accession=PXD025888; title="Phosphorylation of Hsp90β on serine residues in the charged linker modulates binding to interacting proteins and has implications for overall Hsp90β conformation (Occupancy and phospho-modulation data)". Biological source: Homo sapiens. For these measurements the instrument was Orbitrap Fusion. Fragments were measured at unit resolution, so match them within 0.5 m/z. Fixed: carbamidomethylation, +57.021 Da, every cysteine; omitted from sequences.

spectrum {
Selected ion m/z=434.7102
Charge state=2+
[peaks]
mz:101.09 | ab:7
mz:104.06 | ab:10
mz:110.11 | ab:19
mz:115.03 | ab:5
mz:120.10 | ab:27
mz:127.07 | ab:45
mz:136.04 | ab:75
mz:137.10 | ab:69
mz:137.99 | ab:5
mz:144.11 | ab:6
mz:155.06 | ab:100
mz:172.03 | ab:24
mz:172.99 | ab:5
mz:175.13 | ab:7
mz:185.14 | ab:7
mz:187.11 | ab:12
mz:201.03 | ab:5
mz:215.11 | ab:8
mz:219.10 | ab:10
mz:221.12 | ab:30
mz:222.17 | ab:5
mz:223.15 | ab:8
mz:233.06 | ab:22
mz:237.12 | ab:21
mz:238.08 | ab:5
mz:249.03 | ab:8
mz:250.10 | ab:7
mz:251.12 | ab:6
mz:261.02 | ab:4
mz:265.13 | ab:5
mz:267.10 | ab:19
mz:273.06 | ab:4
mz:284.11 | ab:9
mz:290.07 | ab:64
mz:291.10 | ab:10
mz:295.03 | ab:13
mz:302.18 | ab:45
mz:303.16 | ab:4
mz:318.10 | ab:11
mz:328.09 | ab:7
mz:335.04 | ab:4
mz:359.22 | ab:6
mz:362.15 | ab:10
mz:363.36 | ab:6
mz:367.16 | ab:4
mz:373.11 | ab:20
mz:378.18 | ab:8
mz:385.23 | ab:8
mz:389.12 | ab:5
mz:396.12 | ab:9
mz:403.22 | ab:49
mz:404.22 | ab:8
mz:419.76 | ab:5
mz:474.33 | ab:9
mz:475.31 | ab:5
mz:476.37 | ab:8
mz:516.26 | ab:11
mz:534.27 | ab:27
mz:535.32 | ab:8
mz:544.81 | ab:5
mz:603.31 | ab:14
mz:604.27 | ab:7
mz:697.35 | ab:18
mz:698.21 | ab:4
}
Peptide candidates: {"GNYMTFK(+8.01)": "99%"}
Modifications: a heavy SILAC label on K7
Monoisotopic mass: 867.4040 Da
Precursor error: +2.1 ppm
Share of listed intensity explained: 44%
Cleavages seen: 5 of 6
Organism: Homo sapiens
Assigned peaks: 155.06 (y1), 302.18 (y2), 403.22 (y3), 534.27 (y4), 697.35 (y5), 172.03 (b2), 335.04 (b3), 284.11 (y2-H2O), 385.23 (y3-H2O), 516.26 (y4-H2O), 318.10 (b3-NH3), 144.11 (a2), 104.06 (Imm-M), 120.10 (Imm-F), 136.04 (Imm-Y), 404.22 (y3 isotope), 535.32 (y4 isotope), 698.21 (y5 isotope)